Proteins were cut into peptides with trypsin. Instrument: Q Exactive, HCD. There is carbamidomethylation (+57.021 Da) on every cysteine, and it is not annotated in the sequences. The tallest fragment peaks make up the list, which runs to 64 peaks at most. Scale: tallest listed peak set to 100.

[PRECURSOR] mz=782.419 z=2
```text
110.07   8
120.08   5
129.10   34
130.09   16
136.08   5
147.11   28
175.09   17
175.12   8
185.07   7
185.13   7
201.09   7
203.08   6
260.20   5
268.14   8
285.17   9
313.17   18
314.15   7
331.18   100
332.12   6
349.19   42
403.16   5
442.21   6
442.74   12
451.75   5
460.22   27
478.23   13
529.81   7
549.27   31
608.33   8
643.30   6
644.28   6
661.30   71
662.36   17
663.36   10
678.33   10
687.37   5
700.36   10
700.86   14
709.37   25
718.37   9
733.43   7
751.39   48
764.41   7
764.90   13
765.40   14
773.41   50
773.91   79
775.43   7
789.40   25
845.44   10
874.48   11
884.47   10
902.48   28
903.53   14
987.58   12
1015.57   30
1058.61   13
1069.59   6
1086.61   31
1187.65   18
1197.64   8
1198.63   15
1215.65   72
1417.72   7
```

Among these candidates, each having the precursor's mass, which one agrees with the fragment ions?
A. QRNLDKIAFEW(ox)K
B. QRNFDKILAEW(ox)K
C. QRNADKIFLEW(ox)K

QRNFDKILAEW(ox)K, candidate B. b and y ion matches: 9 for A, 17 for B and 9 for C.

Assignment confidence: probable, 90%
What each peak is:
m/z 120.08: imm. F
m/z 129.10: y1-H2O
m/z 130.09: y1-NH3
m/z 147.11: y1
m/z 185.13: LA internal
m/z 201.09: AE internal
m/z 268.14: b2-NH3
m/z 285.17: b2
m/z 331.18: y2-H2O
m/z 332.12: EW(ox) internal
m/z 349.19: y2
m/z 403.16: AEW(ox) internal
m/z 442.74: b7-H2O^2
m/z 451.75: b7^2
m/z 460.22: y3-H2O
m/z 478.23: y3
m/z 549.27: y4
m/z 608.33: b10^2
m/z 643.30: b5-H2O
m/z 644.28: b5-NH3
m/z 661.30: b5
m/z 700.36: b11-H2O^2
m/z 700.86: b11-NH3^2
m/z 709.37: b11^2
m/z 773.41: prec-H2O^2
m/z 773.91: prec-NH3^2
m/z 775.43: y6
m/z 789.40: b6
m/z 874.48: a7
m/z 884.47: b7-H2O
m/z 902.48: b7
m/z 903.53: y7
m/z 987.58: a8
m/z 1015.57: b8
m/z 1058.61: a9
m/z 1069.59: b9-NH3
m/z 1086.61: b9
m/z 1187.65: a10
m/z 1197.64: b10-H2O
m/z 1198.63: b10-NH3
m/z 1215.65: b10
m/z 1417.72: b11